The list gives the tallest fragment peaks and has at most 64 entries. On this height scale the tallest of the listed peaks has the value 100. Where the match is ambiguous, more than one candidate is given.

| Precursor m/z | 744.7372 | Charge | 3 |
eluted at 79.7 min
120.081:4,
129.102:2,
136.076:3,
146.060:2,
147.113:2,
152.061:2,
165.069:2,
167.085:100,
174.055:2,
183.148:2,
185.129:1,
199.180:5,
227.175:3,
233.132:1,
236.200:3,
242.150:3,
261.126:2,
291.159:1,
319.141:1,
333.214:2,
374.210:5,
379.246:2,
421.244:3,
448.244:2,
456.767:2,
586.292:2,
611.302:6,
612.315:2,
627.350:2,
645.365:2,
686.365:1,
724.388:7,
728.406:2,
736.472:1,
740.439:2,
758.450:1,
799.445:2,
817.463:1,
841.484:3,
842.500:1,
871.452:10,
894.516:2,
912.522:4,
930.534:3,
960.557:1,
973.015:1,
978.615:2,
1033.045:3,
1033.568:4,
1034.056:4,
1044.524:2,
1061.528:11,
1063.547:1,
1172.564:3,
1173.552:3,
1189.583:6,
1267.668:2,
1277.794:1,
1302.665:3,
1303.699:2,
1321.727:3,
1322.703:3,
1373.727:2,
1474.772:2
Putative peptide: IIM[+15.9949]IGTLTALQW[+3.9949]FIYDSVK
Certainty: very likely
Next best: none
PTMs: oxidation on M3 and oxidation to kynurenine on W12
Calculated monoisotopic mass: 2231.1912 Da
Bond coverage: 14 of 18
From protein: Solute carrier family 25 member 3 (SLC25A3, Q00325)
Residues: 319-337
Protein's organism: Homo sapiens
Neutral mass: 2231.190 Da
Residues the ladder does not order: I4-T6, S17-V18
Ions assigned: 120.081 imm. F | 129.102 y1-H2O | 136.076 imm. Y | 147.113 y1 | 199.180 a2 | 227.175 b2 | 333.214 y3 | 374.210 b3 | 448.244 y4 | 586.292 y9-H2O^2 | 611.302 y5 | 627.350 b6-H2O | 645.365 b6 | 724.388 y6 | 740.439 b7-H2O | 758.450 b7 | 841.484 b8-H2O | 871.452 y7 | 912.522 b9-H2O | 930.534 b9 | 1061.528 y8 | 1172.564 y9-NH3 | 1189.583 y9 | 1302.665 y10 | 1373.727 y11 | 1474.772 y12

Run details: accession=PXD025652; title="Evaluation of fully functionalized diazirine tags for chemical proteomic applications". The biological material was derived from Homo sapiens. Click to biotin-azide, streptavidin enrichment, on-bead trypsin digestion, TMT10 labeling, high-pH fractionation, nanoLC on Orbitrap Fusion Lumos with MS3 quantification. The enzyme used for digestion was trypsin. Precursors were fragmented using HCD; instrument: Orbitrap Fusion Lumos.